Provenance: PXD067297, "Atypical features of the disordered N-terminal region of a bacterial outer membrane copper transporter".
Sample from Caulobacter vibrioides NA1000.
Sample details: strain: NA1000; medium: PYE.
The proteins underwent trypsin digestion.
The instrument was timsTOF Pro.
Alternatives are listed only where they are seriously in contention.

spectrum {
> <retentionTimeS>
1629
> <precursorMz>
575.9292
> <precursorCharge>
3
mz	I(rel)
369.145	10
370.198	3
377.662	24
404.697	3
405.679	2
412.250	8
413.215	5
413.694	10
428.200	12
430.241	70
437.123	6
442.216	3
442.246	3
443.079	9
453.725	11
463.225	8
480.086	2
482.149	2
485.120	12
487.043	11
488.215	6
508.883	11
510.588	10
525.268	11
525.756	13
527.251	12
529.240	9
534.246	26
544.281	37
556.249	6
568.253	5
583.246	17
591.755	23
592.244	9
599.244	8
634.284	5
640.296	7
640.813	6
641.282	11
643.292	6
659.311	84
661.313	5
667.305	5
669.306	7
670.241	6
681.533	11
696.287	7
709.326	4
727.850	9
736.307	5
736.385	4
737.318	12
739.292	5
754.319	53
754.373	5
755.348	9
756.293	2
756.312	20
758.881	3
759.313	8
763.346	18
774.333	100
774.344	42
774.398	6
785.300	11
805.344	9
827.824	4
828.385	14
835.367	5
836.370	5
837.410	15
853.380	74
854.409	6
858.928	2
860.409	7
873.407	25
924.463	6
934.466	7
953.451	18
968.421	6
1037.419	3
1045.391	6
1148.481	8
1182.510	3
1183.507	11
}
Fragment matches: y(7) 774.333; y(6) 659.311; b(7) 853.380; y(4) 430.241; b(6) 754.319; y(5) 544.281; b(9)^2 534.246; y(8) 873.407; b(6)^2 377.662; b(10)^2 591.755; y(7)-H2O 756.312; y(8)-H2O^2 428.200; y(5)-NH3 527.251; b(7)-H2O 835.367; b(7)-H2O M+1 836.370; b(6)-H2O 736.307; y(4)-NH3 413.215; b(10) 1182.510
Proposed peptides:
1) WSHLDDVVDDNPASR (90%)
Mass error: -5.6 ppm
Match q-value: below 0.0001